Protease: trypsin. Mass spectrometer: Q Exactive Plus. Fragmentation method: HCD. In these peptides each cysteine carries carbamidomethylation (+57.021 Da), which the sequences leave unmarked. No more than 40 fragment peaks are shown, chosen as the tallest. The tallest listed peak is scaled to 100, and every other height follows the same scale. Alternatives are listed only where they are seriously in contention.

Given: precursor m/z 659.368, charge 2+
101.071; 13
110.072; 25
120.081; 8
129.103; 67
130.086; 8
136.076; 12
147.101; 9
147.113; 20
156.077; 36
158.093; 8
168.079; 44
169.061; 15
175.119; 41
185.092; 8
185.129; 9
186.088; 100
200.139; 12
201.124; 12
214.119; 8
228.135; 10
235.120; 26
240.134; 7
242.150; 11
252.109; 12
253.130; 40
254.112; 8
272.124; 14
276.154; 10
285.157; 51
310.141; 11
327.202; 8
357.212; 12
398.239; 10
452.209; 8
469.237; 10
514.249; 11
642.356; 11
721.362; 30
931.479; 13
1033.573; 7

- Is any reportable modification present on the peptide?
  No, nothing to report.

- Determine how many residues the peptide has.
  It has 13 residues.

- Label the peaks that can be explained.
  186.088  b2
285.157  b3
168.079  b2-H2O
253.130  y2
156.077  y1
721.362  y7
235.120  y2-H2O
110.072  imm. H
169.061  b2-NH3
101.071  imm. Q
201.124  int. SI
200.139  int. AK
398.239  b4
228.135  int. QV
469.237  int. PGSIN
185.129  int. IA
158.093  a2
1033.573  y10

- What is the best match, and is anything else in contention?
  GQVIAKPGSINPH (prob. 0.99)

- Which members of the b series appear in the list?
  b2, b3 and b4.

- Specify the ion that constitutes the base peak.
  Identity of m/z 186.088: b2 - the first 2 residues (GQ), charge 1+.

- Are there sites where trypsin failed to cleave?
  Zero.

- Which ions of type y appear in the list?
  y1, y2, y7 and y10.